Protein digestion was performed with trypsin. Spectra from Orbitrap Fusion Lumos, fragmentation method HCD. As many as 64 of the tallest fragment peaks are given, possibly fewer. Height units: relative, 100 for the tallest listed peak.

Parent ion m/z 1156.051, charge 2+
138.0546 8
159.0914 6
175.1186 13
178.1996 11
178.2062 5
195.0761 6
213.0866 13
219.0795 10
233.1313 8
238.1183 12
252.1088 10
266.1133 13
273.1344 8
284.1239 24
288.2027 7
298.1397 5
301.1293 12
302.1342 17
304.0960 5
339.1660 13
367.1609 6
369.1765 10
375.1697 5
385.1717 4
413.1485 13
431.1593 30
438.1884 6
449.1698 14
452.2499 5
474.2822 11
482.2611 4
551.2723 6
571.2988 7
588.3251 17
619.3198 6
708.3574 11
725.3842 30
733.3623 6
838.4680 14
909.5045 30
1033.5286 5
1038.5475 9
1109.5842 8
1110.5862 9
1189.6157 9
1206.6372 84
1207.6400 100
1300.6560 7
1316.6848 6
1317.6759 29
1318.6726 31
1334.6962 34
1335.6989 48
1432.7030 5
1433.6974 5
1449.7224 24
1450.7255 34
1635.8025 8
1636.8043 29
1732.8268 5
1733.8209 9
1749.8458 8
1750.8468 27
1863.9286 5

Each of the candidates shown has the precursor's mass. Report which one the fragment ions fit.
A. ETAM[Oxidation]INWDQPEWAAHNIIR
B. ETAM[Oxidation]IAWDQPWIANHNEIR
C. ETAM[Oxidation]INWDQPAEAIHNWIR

C = ETAM[Oxidation]INWDQPAEAIHNWIR. Count the b and y ions that match: 10 for A, 5 for B and 16 for C.

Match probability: 99%
Fragment matches:
- y10 iso1, 1207.6400
- y10, 1206.6372
- y11 iso1, 1335.6989
- y11, 1334.6962
- y12 iso1, 1450.7255
- y11-17 iso1, 1318.6726
- b4-18, 431.1593
- y7, 909.5045
- y5, 725.3842
- y11-17, 1317.6759
- y12, 1449.7224
- b3-18, 284.1239
- b3, 302.1342
- y4, 588.3251
- y6, 838.4680
- b4, 449.1698
- y1, 175.1186
- b2-18, 213.0866
- NW internal, 301.1293
- y5-17, 708.3574
- y3, 474.2822
- HN internal, 252.1088
- PAEA internal, 369.1765
- AM[Oxidation] internal, 219.0795
- y10-17, 1189.6157
- y9 iso1, 1110.5862
- y14-17 iso1, 1733.8209
- y8, 1038.5475
- y13, 1635.8025
- NW-28 internal, 273.1344
- y9, 1109.5842
- y14, 1749.8458
- y4-17, 571.2988
- y2, 288.2027
- IHNW internal, 551.2723
- y11-18, 1316.6848
- PAEAIH internal, 619.3198
- HNW internal, 438.1884
- immonium W, 159.0914
- PAE internal, 298.1397
- y12-17 iso1, 1433.6974
- y14-17, 1732.8268
- M[Oxidation]IN internal, 375.1697
- y12-17, 1432.7030
- PAEAI internal, 482.2611
- b4-64, 385.1717